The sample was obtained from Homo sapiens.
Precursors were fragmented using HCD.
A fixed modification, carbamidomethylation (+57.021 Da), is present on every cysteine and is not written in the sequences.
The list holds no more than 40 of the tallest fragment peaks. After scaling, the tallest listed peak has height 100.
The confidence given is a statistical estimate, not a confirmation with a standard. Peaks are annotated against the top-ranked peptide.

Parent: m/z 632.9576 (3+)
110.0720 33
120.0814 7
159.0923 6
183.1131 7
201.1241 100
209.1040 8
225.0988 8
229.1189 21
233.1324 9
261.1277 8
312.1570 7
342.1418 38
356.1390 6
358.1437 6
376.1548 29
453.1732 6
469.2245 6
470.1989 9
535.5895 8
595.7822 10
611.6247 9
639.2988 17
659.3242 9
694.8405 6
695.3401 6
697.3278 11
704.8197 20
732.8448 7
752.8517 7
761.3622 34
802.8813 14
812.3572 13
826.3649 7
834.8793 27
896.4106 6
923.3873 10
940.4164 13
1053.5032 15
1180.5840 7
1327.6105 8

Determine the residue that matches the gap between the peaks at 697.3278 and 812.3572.
The separation is 115.0294, consistent with aspartate (D) at residue mass 115.0269.

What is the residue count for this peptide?
A total of 16 residues.

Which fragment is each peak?
342.1418: y_3+ +HAD | 470.1989: y_4+ +Q | 697.3278: y_6+ +NI | 812.3572: y_7+ +D | 940.4164: y_8+ +Q | 1053.5032: y_9+ +L | 595.7822: y_10++ +H | 639.2988: y_11++ +S | 704.8197: y_12++ +M | 761.3622: y_13++ +L | 834.8793: y_14++ +M(ox) | 229.1189: b_2+ +DL | 376.1548: b_3+ +M(ox) | 453.1732: y_4-NH3+ | 923.3873: y_8-NH3+ | 752.8517: y_13-NH3++ | 802.8813: y_14-CH4SO++ | 312.1570: b_3-CH4SO+ | 358.1437: b_3-H2O+ | 826.3649: b_7-H2O+ | 201.1241: a_2+ | 611.6247: parent-CH4SO+++ | 209.1040: internal HA | 225.0988: internal SH | 233.1324: internal LM(ox)-CO | 261.1277: internal LM(ox) | 356.1390: internal MSH | 469.2245: internal LMSH | 110.0720: immonium H

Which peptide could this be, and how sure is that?
DLM(ox)LMSHLQDNIQHAD
Conf.: 99%

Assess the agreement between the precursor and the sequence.
theoretical_mz=632.9575; error=+0.2 ppm.

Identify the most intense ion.
You are looking at a_2+ at m/z 201.1241, which corresponds to the first 2 residues (DL), charge 1+, minus CO.

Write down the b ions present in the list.
b2 and b3.

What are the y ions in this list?
y3, y4, y6, y7, y8, y9, y10, y11, y12, y13 and y14.